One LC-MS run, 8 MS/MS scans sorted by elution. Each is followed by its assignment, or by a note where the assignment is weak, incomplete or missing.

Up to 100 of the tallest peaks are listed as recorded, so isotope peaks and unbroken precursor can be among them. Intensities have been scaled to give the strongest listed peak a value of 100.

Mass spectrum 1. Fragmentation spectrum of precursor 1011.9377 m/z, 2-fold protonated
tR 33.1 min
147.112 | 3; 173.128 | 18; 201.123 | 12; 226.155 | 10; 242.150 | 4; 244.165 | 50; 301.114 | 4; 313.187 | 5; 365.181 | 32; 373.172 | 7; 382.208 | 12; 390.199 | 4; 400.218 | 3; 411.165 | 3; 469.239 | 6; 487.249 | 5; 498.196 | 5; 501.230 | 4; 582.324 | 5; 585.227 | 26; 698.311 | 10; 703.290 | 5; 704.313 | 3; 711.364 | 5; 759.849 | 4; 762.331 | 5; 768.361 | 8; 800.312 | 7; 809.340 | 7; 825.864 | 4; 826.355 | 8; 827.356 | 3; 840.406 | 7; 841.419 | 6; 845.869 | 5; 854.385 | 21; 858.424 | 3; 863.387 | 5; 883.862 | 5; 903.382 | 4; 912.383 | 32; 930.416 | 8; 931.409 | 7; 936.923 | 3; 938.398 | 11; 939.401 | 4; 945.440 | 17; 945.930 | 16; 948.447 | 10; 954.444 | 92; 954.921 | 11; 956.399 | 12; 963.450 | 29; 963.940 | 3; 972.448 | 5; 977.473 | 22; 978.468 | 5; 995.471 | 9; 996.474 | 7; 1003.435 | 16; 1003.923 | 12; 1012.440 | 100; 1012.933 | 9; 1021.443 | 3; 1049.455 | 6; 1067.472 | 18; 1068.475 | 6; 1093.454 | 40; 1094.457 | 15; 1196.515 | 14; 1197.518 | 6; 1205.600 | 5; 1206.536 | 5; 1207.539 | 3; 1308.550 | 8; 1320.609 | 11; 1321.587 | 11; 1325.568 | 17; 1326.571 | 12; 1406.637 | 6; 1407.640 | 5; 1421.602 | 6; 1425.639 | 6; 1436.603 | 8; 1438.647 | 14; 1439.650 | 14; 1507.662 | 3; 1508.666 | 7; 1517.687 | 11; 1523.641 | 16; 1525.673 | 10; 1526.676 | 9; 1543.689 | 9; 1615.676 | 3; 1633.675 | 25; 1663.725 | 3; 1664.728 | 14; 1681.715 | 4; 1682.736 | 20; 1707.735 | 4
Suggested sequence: SLGDQSDNIHEEISSS[Phospho]PK
Probability correct: 99%
Next best: none
Mods: phosphorylation on S16 | Elemental formula: C79H128N23O37P | Theoretical neutral mass: 2021.8579 Da | Cleavages seen: 14 of 17 | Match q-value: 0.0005 | Measured neutral mass: 2021.861 Da
What each peak is:
147.112 y1
173.128 a2
201.123 b2
226.155 y2-H2O
244.165 y2
301.114 GDQ internal
313.187 y3-H3PO4
373.172 b4
400.218 y4-H3PO4
411.165 y3
487.249 y5-H3PO4
498.196 y4
501.230 b5
585.227 y5
698.311 y6
703.290 b7
800.312 b8-NH3
809.340 y7-H2O
825.864 y14++
858.424 y8-H3PO4
930.416 b9
938.398 y8-H2O
939.401 y8-H2O iso1
956.399 y8
995.471 y9-H3PO4
996.474 y9-H3PO4 iso1
1003.435 p-NH3++
1049.455 b10-H2O
1067.472 b10
1068.475 b10 iso1
1093.454 y9
1094.457 y9 iso1
1196.515 b11
1197.518 b11 iso1
1206.536 y10
1207.539 y10 iso1
1308.550 b12-NH3
1325.568 b12
1326.571 b12 iso1
1421.602 b13-NH3
1438.647 b13
1439.650 b13 iso1
1507.662 b14-H2O
1508.666 b14-NH3
1525.673 b14
1526.676 b14 iso1
1633.675 y14-NH3
1681.715 b16-H3PO4

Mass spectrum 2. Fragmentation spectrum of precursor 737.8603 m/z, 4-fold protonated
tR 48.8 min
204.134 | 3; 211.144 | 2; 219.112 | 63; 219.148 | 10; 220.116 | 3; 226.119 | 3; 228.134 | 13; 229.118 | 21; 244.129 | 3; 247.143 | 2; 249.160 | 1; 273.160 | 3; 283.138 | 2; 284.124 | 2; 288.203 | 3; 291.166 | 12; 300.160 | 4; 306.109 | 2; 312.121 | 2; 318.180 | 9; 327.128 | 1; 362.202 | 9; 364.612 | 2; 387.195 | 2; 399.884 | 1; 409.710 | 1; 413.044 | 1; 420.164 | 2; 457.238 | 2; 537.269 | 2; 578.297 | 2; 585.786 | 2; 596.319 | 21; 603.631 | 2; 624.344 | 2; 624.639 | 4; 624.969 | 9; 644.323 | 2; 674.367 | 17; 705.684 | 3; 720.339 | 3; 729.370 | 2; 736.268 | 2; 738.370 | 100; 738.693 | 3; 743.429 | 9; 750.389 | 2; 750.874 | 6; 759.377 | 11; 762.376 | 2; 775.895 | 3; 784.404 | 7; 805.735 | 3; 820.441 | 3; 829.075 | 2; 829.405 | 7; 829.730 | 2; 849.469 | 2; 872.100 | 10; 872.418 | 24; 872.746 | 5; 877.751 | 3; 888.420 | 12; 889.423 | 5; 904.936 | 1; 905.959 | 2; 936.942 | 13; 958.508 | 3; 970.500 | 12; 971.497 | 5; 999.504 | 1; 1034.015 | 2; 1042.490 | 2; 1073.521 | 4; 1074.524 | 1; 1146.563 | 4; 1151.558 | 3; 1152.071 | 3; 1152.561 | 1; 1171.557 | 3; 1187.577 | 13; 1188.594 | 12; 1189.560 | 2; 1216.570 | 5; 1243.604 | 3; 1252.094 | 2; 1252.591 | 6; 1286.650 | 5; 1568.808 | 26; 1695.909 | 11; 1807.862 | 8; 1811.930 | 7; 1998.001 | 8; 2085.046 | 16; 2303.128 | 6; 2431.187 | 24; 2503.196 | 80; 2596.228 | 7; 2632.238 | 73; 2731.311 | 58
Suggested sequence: AFVEAEW[Dioxidation]SWDKPALVNGKEYPHASGK
Probability correct: 45%
Next best: AFVEAEWSW[Dioxidation]DKPALVNGKEYPHASGK (45%)
The site of the modification is ambiguous.
Measured neutral mass: 2947.412 Da
What each peak is, taking the likeliest candidate:
204.134 y2
219.112 b2
220.116 b2 iso1
273.160 y3-H2O
291.166 y3
318.180 b3
362.202 y4
537.269 y10++
578.297 y6-H2O
585.786 y11-NH3++
596.319 y6
759.377 y7
775.895 y15-NH3++
784.404 y15++
872.418 b15-H2O++
877.751 y23+++
888.420 y8
889.423 y8 iso1
905.959 y17++
1034.015 y19-NH3++
1073.521 y10
1074.524 y10 iso1
1151.558 y20++
1187.577 y11
1216.570 b21-H2O++
1286.650 y12
1695.909 y16
2431.187 y21

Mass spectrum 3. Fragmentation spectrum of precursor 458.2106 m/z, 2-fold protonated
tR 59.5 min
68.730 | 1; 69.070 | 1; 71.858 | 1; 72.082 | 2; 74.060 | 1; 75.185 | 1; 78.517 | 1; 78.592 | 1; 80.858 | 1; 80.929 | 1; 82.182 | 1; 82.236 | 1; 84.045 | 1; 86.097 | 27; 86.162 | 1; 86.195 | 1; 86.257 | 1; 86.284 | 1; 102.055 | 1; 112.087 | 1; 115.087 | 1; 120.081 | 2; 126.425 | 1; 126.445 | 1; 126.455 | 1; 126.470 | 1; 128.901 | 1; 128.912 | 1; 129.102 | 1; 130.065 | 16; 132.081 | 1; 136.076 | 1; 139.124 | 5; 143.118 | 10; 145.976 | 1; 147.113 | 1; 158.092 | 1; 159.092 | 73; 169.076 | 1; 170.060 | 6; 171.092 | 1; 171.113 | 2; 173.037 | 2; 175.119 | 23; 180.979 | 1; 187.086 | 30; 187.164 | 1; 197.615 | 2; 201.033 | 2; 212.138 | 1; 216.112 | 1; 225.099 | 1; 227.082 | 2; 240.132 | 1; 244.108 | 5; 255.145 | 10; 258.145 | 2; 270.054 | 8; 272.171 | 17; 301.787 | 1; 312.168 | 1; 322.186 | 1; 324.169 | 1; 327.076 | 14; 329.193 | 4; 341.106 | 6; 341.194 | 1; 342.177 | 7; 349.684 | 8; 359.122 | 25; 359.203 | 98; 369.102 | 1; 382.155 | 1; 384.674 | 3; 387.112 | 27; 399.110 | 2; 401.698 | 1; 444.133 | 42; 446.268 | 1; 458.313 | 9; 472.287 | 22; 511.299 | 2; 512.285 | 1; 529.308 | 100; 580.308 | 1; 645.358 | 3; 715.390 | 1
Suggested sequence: C[Pyro-carbamidomethyl]GWGISPR
Probability correct: 75%
Next best: none
Measured neutral mass: 914.407 Da
What each peak is:
86.097 immonium L/I
112.087 immonium R-NH3
143.118 GI-CO internal
158.092 y1-NH3
159.092 immonium W
171.113 GI internal
173.037 a2
175.119 y1
201.033 b2
216.112 GW-CO internal
240.132 GIS-H2O internal
244.108 GW internal
255.145 y2-NH3
258.145 GIS internal
272.171 y2
341.194 y3-H2O
342.177 y3-NH3
349.684 y6-NH3++
359.203 y3
369.102 b3-H2O
387.112 b3
444.133 b4
472.287 y4
511.299 y5-H2O
512.285 y5-NH3
529.308 y5
715.390 y6

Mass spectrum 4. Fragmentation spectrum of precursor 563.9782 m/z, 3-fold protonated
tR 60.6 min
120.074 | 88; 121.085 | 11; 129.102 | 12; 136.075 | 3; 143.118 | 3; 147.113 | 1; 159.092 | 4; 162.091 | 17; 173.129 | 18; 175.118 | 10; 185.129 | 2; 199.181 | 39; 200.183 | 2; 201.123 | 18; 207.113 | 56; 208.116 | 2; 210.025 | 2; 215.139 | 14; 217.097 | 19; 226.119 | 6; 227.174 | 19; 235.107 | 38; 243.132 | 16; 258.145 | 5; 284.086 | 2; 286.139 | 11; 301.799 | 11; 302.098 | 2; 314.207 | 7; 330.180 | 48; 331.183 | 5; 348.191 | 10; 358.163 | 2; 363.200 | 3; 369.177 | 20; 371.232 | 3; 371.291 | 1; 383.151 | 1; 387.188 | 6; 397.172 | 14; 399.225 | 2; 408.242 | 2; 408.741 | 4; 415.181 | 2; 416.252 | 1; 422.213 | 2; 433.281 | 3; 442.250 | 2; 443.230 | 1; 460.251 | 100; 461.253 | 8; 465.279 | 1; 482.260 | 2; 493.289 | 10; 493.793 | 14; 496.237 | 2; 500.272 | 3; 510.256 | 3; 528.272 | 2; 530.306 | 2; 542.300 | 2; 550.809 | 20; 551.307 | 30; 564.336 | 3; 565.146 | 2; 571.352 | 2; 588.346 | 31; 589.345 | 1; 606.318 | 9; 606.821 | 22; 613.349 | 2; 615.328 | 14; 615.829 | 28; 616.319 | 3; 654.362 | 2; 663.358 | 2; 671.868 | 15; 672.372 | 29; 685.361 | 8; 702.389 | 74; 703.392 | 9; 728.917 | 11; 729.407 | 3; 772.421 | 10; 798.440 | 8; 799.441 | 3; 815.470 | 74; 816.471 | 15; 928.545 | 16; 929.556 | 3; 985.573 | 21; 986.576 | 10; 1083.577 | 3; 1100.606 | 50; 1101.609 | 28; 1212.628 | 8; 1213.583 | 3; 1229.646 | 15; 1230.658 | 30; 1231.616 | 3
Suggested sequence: FSLLEN[Deamidated]GILNKPSTR
Probability correct: 99%
Next best: none
Mods: deamidation on N6 | Elemental formula: C75H124N20O24 | Theoretical neutral mass: 1688.9097 Da | Cleavages seen: 12 of 14 | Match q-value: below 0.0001 | Measured neutral mass: 1688.913 Da
What each peak is:
173.129 SL-CO internal
175.118 y1
199.181 LL-CO internal
200.183 LL-CO internal iso1
201.123 SL internal
207.113 a2
208.116 a2 iso1
215.139 LE-CO internal
217.097 b2-H2O
227.174 LL internal
235.107 b2
243.132 LE internal
284.086 EN[Deamidated]G-H2O internal
286.139 N[Deamidated]GI internal
302.098 EN[Deamidated]G internal
314.207 SLL internal
330.180 b3-H2O
331.183 b3-H2O iso1
348.191 b3
363.200 y3
399.225 N[Deamidated]GIL internal
408.242 y7++
415.181 LEN[Deamidated]G internal
443.230 y4-NH3
460.251 y4
461.253 y4 iso1
493.289 y9++
542.300 y10-NH3++
550.809 y10++
588.346 y5
589.345 y5 iso1
606.318 y11-H2O++
606.821 y11-NH3++
615.328 y11++
663.358 y12-NH3++
671.868 y12++
685.361 y6-NH3
702.389 y6
703.392 y6 iso1
798.440 y7-NH3
799.441 y7-NH3 iso1
815.470 y7
816.471 y7 iso1
928.545 y8
929.556 y8 iso1
985.573 y9
986.576 y9 iso1
1083.577 y10-NH3
1100.606 y10
1101.609 y10 iso1
1212.628 y11-NH3
1229.646 y11
1230.658 b11

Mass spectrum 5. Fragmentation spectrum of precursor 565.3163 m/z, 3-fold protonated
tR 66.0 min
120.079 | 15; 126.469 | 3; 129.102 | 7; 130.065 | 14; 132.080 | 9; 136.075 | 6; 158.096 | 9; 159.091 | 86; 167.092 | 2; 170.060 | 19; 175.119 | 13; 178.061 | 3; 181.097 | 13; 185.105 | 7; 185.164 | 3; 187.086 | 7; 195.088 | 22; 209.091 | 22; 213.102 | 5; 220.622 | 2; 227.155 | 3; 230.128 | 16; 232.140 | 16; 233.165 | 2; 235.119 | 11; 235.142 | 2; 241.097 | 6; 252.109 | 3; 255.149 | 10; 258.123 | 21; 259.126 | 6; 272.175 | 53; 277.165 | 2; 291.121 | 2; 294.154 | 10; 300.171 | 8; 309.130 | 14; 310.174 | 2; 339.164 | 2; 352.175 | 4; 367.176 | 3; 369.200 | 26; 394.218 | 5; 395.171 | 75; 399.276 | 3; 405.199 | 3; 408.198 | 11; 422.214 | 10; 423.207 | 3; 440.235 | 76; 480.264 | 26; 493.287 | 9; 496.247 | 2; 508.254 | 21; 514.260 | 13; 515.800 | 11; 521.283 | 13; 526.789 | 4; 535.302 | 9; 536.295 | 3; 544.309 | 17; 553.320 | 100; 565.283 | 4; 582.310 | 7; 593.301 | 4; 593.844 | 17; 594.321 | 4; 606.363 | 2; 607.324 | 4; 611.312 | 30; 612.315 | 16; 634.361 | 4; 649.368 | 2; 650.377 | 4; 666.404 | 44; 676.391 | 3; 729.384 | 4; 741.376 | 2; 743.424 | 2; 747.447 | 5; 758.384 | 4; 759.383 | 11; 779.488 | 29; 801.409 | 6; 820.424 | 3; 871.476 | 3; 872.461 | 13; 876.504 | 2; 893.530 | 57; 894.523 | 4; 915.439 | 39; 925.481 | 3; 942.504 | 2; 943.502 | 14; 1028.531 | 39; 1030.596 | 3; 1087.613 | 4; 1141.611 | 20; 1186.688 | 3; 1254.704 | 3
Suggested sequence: [Glu->pyro-Glu]-EPWIVGHNLLIAHGR
Probability correct: 75%
Next best: none
Measured neutral mass: 1692.927 Da
What each peak is:
159.091 immonium W
167.092 GH-CO internal
175.119 y1
181.097 a2
185.105 y3++
195.088 GH internal
209.091 b2
220.622 y4++
232.140 y2
252.109 HN internal
272.175 WI-CO internal
277.165 y5++
294.154 VGH internal
300.171 WI internal
309.130 GHN internal
352.175 y3-NH3
367.176 a3
369.200 y3
395.171 b3
408.198 VGHN internal
422.214 GHNL internal
423.207 y4-NH3
440.235 y4
480.264 a4
508.254 b4
515.800 y9++
536.295 y5-NH3
544.309 y10++
553.320 y5
593.844 y11++
607.324 b5
650.377 y12++
666.404 y6
743.424 y13++
779.488 y7
801.409 b7
876.504 y8-NH3
893.530 y8
915.439 b8
1028.531 b9
1030.596 y9
1087.613 y10
1141.611 b10
1186.688 y11
1254.704 b11

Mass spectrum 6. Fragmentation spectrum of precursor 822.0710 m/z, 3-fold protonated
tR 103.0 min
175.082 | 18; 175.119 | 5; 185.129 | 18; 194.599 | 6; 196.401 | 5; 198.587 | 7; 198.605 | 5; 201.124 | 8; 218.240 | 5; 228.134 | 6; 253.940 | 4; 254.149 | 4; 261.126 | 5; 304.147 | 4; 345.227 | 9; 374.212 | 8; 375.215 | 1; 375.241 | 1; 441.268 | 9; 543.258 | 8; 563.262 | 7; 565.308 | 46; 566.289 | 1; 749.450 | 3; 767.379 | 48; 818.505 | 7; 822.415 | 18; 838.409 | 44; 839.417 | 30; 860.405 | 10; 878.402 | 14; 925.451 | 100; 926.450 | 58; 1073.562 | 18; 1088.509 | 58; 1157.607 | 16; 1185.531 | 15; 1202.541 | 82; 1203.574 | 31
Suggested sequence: LAAC[Carbamidomethyl]FLDSLASLNYSAW[Oxidation]GYGLR
Probability correct: 90%
Next best: none
Mods: carbamidomethylation on C4 and oxidation on W17 | Elemental formula: C112H166N28O33S | Theoretical neutral mass: 2463.1893 Da | Cleavages seen: 11 of 21 | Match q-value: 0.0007 | Measured neutral mass: 2463.191 Da
What each peak is:
175.119 y1
185.129 b2
201.124 SL internal
228.134 LN internal
345.227 y3
563.262 b5
565.308 y5
767.379 y6
838.409 y7
839.417 y7 iso1
860.405 b8-H2O
878.402 b8
925.451 y8
926.450 y8 iso1
1088.509 y9
1185.531 y10-NH3
1202.541 y10

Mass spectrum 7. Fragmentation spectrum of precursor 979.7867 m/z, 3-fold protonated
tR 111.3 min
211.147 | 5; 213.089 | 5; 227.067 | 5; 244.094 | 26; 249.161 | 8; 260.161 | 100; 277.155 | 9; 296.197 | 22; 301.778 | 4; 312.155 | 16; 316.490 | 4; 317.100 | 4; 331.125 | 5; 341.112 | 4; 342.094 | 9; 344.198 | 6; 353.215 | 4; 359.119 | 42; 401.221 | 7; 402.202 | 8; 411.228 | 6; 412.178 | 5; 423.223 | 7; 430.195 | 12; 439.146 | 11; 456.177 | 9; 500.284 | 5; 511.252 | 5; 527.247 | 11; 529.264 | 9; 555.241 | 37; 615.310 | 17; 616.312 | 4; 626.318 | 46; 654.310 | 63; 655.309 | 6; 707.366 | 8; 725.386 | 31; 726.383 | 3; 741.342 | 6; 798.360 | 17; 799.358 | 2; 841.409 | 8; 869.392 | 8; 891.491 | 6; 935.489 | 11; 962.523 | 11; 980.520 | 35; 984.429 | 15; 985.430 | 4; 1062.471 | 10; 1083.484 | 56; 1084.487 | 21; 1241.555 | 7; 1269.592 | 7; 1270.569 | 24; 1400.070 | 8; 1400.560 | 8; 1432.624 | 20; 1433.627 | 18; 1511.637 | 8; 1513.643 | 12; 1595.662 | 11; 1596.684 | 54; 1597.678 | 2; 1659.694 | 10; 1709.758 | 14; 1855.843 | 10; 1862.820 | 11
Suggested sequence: DQDPVVGSGEVPVFGVDMWEHAYYLQ
Probability correct: 90%
Next best: none
Mods: none | Elemental formula: C134H189N31O42S | Theoretical neutral mass: 2936.3327 Da | Cleavages seen: 11 of 25 | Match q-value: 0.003 | Measured neutral mass: 2936.338 Da
What each peak is:
213.089 DP internal
227.067 b2-NH3
244.094 b2
249.161 YL-CO internal
260.161 y2
277.155 YL internal
296.197 PVV internal
312.155 DPV internal
331.125 a3
341.112 b3-H2O
342.094 b3-NH3
344.198 PVF internal
353.215 PVVG internal
359.119 b3
401.221 PVFG internal
423.223 y3
439.146 b4-NH3
456.177 b4
500.284 PVFGV internal
511.252 AYYL internal
527.247 a5
555.241 b5
615.310 PVFGVD internal
616.312 PVFGVD internal iso1
626.318 a6
654.310 b6
655.309 b6 iso1
798.360 b8
799.358 b8 iso1
984.429 b10
985.430 b10 iso1
1083.484 b11
1084.487 b11 iso1
1511.637 y12

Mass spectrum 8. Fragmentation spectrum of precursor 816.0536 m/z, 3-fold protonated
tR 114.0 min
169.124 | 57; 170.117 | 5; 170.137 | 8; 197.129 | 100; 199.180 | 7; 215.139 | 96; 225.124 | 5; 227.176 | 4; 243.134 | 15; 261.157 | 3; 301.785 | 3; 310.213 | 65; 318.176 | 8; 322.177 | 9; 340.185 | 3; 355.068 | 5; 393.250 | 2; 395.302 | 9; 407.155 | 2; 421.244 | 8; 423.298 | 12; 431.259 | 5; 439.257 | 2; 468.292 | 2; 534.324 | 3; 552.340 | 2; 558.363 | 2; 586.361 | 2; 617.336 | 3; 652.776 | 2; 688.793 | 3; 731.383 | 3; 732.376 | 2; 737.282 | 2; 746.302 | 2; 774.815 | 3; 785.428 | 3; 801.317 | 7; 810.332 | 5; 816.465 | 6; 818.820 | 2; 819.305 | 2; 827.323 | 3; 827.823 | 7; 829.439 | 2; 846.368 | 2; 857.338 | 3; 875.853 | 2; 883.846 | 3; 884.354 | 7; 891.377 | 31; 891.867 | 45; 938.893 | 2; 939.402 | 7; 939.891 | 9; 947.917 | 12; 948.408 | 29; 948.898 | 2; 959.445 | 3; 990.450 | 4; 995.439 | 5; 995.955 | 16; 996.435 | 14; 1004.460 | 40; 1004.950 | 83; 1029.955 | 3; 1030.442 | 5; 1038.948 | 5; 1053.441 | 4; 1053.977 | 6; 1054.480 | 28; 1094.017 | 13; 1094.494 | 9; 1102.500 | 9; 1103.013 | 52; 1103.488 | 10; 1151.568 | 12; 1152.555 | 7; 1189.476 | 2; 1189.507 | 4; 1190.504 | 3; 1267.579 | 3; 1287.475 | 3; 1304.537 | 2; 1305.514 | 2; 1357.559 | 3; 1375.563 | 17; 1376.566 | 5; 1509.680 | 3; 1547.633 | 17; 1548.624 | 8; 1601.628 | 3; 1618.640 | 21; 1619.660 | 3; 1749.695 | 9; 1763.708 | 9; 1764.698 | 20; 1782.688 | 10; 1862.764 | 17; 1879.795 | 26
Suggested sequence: EIPVLIYAGDADFIC[Carbamidomethyl]NWLGNK and a calcium ion in place of two protons (+37.947 Da), position not fixed by the fragments
Probability correct: 90%
Next best: none
Measured neutral mass: 2445.139 Da
What each peak is:
215.139 a2
225.124 b2-H2O
243.134 b2
261.157 y2
310.213 IPV internal
318.176 y3
322.177 b3-H2O
340.185 b3
407.155 YAGD internal
421.244 b4-H2O
423.298 IPVL internal
431.259 y4
439.257 b4
534.324 b5-H2O
552.340 b5
586.361 PVLIY internal
617.336 y5
652.776 y10++
731.383 y6
737.282 y12-NH3++
801.317 y14-NH3++
891.377 y15++
938.893 y16-H2O++
939.402 y16-NH3++
947.917 y16++
995.439 y17-H2O++
995.955 y17-NH3++
1004.460 y17++
1053.977 y18++
1094.017 y19-NH3++
1102.500 y19++
1151.568 y9
1304.537 y10
1357.559 y11-H2O
1375.563 y11
1376.566 y11 iso1
1547.633 y13
1548.624 y13 iso1
1601.628 y14-NH3
1618.640 y14
1763.708 y15-H2O
1764.698 y15-NH3

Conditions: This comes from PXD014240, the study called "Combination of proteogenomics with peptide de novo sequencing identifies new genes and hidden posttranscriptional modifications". Material from Sordaria macrospora was analysed. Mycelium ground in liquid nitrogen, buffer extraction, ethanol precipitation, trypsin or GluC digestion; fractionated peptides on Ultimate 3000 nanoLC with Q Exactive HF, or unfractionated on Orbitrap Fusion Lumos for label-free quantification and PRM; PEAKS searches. Sample conditions: strain: R19027 (wild type); genotype: wild type; genome: PRJNA391581; material: mycelium; time: 7 days; medium: BMM liquid medium; method: trypsin digestion, pH 8. Enzyme: trypsin.